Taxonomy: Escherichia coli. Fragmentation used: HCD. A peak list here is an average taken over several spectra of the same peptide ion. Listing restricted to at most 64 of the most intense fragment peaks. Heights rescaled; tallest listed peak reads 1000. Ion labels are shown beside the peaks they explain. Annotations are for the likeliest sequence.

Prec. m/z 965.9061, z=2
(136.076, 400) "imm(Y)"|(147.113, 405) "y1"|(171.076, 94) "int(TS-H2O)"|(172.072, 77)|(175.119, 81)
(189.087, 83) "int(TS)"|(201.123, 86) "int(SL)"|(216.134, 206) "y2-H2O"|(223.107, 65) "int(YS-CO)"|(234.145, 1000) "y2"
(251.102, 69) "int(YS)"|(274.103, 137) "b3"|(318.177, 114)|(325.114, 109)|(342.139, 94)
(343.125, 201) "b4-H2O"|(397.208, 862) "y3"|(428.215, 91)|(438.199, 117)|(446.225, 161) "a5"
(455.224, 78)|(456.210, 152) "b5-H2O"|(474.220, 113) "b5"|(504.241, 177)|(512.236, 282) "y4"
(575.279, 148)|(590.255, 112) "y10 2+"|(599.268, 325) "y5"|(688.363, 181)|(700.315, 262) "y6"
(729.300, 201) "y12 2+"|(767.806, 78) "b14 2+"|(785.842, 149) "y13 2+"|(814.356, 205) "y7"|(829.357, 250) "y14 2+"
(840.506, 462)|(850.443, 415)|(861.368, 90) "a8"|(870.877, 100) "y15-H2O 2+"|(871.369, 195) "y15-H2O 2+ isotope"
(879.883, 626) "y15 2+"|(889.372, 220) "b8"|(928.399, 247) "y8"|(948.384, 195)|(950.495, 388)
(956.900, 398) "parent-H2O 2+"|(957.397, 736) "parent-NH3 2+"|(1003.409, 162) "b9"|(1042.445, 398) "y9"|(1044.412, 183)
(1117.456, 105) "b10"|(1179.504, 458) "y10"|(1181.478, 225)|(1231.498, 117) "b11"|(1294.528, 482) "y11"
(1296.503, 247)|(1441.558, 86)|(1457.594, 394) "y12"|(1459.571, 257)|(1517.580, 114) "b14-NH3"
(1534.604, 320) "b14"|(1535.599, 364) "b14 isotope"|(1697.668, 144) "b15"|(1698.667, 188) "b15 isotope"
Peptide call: GN[+0.9840]TSLYDHNNNTSDYSK
Conf.: almost certain
Mods: deamidation on N2; Elemental formula: C79H115N23O34; Monoisotopic mass: 1929.7977 Da; Organism: Escherichia coli; Residues the ladder does not order: G1-N2